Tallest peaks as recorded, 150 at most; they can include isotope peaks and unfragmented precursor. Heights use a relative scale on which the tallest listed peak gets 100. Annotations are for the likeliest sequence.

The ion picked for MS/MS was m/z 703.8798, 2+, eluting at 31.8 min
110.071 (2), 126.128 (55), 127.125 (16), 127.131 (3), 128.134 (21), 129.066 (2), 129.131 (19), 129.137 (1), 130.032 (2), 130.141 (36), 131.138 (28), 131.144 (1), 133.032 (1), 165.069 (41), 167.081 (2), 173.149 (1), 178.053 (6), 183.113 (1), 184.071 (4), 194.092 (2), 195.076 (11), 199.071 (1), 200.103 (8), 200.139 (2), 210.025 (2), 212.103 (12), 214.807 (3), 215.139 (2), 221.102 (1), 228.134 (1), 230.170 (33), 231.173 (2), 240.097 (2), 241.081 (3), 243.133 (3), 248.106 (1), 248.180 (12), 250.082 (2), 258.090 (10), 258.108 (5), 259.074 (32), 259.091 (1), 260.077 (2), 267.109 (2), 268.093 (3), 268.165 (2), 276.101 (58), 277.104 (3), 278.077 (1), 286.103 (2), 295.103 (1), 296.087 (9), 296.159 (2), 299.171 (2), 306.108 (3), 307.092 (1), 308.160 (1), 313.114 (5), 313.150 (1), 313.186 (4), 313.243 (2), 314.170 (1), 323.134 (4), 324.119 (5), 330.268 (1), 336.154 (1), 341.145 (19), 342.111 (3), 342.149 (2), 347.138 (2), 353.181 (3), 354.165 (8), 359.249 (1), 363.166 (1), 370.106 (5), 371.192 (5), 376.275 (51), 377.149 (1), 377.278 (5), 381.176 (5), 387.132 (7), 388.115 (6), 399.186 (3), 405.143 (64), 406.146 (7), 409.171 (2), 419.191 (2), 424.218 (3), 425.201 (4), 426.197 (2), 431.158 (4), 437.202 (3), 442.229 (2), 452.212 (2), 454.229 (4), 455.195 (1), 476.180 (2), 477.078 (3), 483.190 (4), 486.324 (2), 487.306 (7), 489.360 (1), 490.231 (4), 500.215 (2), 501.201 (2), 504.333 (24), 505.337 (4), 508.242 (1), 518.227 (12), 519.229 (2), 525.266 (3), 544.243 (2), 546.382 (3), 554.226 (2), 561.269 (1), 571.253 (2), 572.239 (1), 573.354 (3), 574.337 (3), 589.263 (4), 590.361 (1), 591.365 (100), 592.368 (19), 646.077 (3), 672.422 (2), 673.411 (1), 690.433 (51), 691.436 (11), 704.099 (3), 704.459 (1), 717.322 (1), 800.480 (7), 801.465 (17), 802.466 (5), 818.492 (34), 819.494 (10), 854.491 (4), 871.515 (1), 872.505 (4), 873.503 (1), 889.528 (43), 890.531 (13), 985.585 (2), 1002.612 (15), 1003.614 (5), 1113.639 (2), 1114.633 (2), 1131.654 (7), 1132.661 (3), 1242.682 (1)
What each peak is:
y1 376.275
y2 504.333
y3 591.365
y4 690.433
y5 818.492
y6 889.528
y7 1002.612
y8 1131.654
b2 276.101
b3 405.143
b4 518.227
b5 589.263
b6 717.322
y1-NH3 359.249
y2-H2O 486.324
y2-NH3 487.306
y3-H2O 573.354
y3-NH3 574.337
y4-H2O 672.422
y4-NH3 673.411
y5-H2O 800.480
y5-NH3 801.465
y6-H2O 871.515
y6-NH3 872.505
y7-NH3 985.585
y8-H2O 1113.639
y9-NH3 1242.682
b2-CH4SO 212.103
b2-H2O 258.090
b2-NH3 259.074
b3-CH4SO 341.145
b3-H2O 387.132
b3-NH3 388.115
b4-CH4SO 454.229
b4-H2O 500.215
b4-NH3 501.201
b5-CH4SO 525.266
b5-H2O 571.253
b5-NH3 572.239
a2 248.106
a3 377.149
a4 490.231
a5 561.269
int AQ 200.103
int QV-CO 200.139
int EL-CO 215.139
int QV 228.134
int QE-H2O 240.097
int EL 243.133
int QE 258.108
int ELA-H2O 296.159
int AQV 299.171
int LAQ 313.186
int ELA 314.170
int QEL-H2O 353.181
int QEL 371.192
int QELA 442.229
whole tag 230.170
reporter ion 126.128
reporter ion 127.125
reporter ion 127.131
reporter ion 128.134
reporter ion 129.131
reporter ion 129.137
reporter ion 130.141
reporter ion 131.138
reporter ion 131.144
whole tag isotope 231.173
b2-H2O isotope 259.091
b2-NH3 isotope 260.077
b2 isotope 277.104
b3-CH4SO isotope 342.149
y1 isotope 377.278
b3 isotope 406.146
y2 isotope 505.337
b4 isotope 519.229
y3 isotope 592.368
y4 isotope 691.436
y5-NH3 isotope 802.466
y5 isotope 819.494
y6-NH3 isotope 873.503
y6 isotope 890.531
y7 isotope 1003.614
y8-H2O isotope 1114.633
y8 isotope 1132.661
Putative peptide: M[+15.9949]QELAQVSQK[+229.1629], confident
Modified residues: oxidation on M1 and a TMT 6/10/11-plex tag on K10 | Monoisotopic mass: 1405.7438 Da | Matched intensity: 81% | Cleavages seen: 8 of 9 | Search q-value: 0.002 | Neutral mass: 1405.745 Da | Order not fixed by the main ion series: M1-Q2

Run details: The proteins underwent trypsin digestion.